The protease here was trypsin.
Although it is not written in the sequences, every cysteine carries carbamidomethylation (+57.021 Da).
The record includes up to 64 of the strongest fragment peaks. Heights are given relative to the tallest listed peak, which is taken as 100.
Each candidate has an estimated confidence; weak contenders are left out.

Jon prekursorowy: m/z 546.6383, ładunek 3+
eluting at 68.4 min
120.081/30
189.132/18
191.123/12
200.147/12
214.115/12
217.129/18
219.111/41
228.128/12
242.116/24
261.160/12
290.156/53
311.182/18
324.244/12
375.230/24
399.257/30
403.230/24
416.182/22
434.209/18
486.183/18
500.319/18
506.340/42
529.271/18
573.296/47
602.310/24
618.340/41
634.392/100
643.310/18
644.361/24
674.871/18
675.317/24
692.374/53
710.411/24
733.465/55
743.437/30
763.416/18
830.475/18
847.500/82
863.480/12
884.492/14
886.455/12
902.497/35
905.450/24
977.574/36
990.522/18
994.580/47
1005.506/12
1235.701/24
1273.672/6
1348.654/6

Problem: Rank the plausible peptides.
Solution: AFAISGPFNVQFLVK (99%)

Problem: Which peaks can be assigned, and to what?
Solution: 120.081 is imm F; 191.123 is a2; 214.115 is NV internal; 219.111 is b2; 242.116 is SGP internal; 261.160 is FL internal; 290.156 is b3; 403.230 is b4; 506.340 is y4; 529.271 is b6-H2O; 618.340 is y11^2; 634.392 is y5; 644.361 is b7; 674.871 is y12^2; 710.411 is y13^2; 733.465 is y6; 830.475 is y7-NH3; 847.500 is y7; 905.450 is b9; 977.574 is y8-NH3; 994.580 is y8; 1235.701 is y11

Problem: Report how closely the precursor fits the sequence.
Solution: The calculated m/z equals 546.6398; accordingly, the error equals -2.8 ppm.

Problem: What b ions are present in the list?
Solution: b2, b3, b4, b7 and b9.